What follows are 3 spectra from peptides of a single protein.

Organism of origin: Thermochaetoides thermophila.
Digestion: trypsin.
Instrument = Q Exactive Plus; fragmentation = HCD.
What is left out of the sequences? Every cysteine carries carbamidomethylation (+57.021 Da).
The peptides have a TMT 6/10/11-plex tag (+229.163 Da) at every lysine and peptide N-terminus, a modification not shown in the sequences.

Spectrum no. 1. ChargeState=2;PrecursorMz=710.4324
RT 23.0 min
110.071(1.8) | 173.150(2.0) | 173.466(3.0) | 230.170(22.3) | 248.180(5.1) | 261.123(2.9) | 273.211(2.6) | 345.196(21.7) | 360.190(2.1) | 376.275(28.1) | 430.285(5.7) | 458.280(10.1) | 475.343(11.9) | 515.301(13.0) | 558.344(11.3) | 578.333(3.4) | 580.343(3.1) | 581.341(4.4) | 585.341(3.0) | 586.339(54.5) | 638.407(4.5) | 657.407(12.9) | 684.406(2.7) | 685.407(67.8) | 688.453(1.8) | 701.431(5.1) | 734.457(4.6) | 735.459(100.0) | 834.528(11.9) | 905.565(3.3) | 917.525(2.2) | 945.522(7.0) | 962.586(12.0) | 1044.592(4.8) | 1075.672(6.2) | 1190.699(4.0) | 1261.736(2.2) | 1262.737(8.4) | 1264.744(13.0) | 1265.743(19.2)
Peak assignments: 735.459 = y4, 685.407 = b5, 586.339 = b4, 376.275 = y1, 230.170 = intact tag, 345.196 = b1, 515.301 = b3, 962.586 = y7, 834.528 = y5, 475.343 = y2, 558.344 = a4, 458.280 = b2, 945.522 = b7, 1075.672 = y8, 430.285 = a2, 701.431 = precursor-H2O^2, 1044.592 = b8, 638.407 = y3, 905.565 = y6, 261.123 = int PY, 917.525 = a7, 360.190 = int VPY
Assignment: DLGAVPYVK
Confidence: confident
Other contenders: nothing close

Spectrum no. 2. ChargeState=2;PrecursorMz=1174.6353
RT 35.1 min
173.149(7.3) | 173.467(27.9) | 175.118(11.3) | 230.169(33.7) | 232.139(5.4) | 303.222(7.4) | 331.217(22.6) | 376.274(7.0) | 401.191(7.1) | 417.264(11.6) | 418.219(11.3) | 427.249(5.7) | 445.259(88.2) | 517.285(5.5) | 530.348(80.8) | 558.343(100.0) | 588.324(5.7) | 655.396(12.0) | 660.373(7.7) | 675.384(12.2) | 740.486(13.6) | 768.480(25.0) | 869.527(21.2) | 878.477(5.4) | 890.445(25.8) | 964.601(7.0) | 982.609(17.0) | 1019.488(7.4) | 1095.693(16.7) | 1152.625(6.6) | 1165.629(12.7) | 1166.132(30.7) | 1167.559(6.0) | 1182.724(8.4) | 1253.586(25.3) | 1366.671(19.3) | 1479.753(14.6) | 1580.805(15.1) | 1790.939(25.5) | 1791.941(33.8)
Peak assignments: 558.343 = b3, 445.259 = b2, 530.348 = a3, 1791.941 = y16 isotope, 230.169 = intact tag, 1166.132 = precursor-NH3^2, 890.445 = y8, 1790.939 = y16, 1253.586 = y11, 768.480 = b5, 331.217 = b1, 869.527 = b6, 1366.671 = y12, 982.609 = b7, 1095.693 = b8, 1580.805 = y14, 1479.753 = y13, 740.486 = a5, 1165.629 = precursor-H2O^2, 655.396 = b4, 417.264 = a2, 175.118 = y1, 418.219 = y3, 1182.724 = b9, 303.222 = a1, 1019.488 = y9, 401.191 = y3-NH3, 964.601 = b7-H2O, 588.324 = y5, 427.249 = b2-H2O, 517.285 = y4, 232.139 = y2
Assignment: TNLPITLLSFESTNAVWGR
Confidence: probable
Other contenders: nothing close

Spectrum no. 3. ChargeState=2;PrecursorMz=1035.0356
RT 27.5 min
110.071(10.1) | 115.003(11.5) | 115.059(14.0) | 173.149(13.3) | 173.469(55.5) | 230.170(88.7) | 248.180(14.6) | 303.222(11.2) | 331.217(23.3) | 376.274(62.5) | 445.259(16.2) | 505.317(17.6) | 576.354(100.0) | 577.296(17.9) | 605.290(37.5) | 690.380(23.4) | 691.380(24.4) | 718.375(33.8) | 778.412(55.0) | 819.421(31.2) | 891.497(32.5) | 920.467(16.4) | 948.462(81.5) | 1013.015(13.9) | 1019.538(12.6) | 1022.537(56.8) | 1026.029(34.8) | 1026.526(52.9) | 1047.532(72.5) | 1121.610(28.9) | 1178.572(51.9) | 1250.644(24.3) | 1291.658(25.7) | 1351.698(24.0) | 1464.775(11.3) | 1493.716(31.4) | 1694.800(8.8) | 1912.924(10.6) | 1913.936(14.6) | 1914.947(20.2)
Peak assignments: 576.354 = y3, 230.170 = intact tag, 948.462 = b6, 1047.532 = b7, 376.274 = y1, 1022.537 = y7, 778.412 = y5, 1026.526 = precursor-NH3^2, 1178.572 = b8, 605.290 = b3, 1026.029 = precursor-H2O^2, 718.375 = b4, 891.497 = y6, 1493.716 = b11, 819.421 = b5, 1121.610 = y8, 1291.658 = b9, 691.380 = y4, 1250.644 = y9, 1351.698 = y10, 690.380 = a4, 331.217 = b1, 577.296 = a3, 505.317 = y2, 920.467 = a6, 445.259 = b2, 1019.538 = a7, 1464.775 = y11, 303.222 = a1
Assignment: TNCLTEVMISDAEK
Confidence: confident
Other contenders: nothing close

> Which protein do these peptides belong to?
amidase (CTHT_0059210, G0SD75, Chaetomium thermophilum).

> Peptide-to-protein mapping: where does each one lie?
TNCLTEVMISDAEK (80-93), DLGAVPYVK (152-160), TNLPITLLSFESTNAVWGR (161-179).

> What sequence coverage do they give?
7%, that is 42 of 561 residues.